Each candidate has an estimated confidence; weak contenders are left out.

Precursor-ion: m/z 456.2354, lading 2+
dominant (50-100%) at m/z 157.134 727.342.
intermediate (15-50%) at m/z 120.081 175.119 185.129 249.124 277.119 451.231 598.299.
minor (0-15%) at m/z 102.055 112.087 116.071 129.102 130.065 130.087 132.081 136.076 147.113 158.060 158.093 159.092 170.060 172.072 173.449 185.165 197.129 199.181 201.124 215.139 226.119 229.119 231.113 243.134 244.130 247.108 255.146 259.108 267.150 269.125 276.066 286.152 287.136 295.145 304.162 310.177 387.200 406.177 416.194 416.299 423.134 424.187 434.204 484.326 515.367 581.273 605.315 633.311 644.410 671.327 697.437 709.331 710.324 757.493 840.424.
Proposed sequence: AIEFFER
Probability: 99%
Mods: none; Formula: C43H62N10O12; Theoretical neutral mass: 910.4549 Da; Mass error: +1.5 ppm; Matched intensity: 78%; Cleavages seen: 6 of 6; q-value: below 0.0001; Taxon: Fusobacterium nucleatum; Precursor neutral mass: 910.456 Da
Ions assigned: 102.055: Imm-E, 112.087: Imm-R-NH3, 120.081: Imm-F, 157.134: a2, 158.093: y1-NH3, 175.119: y1, 185.129: b2, 215.139: internal IE-CO, 243.134: internal IE, 249.124: internal EF-CO, 259.108: internal EF-H2O, 267.150: internal FF-CO, 277.119: internal EF, 286.152: y2-H2O, 287.136: y2-NH3, 295.145: internal FF, 304.162: y2, 406.177: internal EFF-H2O, 424.187: internal EFF, 434.204: y3-NH3, 451.231: y3, 581.273: y4-NH3, 598.299: y4, 709.331: y5-H2O, 727.342: y5, 840.424: y6

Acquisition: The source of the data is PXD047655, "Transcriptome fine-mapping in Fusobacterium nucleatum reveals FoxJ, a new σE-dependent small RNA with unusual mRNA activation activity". The material is from Fusobacterium nucleatum subsp. nucleatum ATCC 23726. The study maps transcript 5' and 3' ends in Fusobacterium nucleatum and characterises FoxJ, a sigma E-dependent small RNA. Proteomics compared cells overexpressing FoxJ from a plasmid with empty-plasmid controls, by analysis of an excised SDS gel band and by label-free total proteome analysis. The sample: strain: ATCC 23726; material: cells; genome: NZ_CP028109.1. Digestion enzyme: trypsin. Instrument and fragmentation method: Orbitrap Fusion, HCD.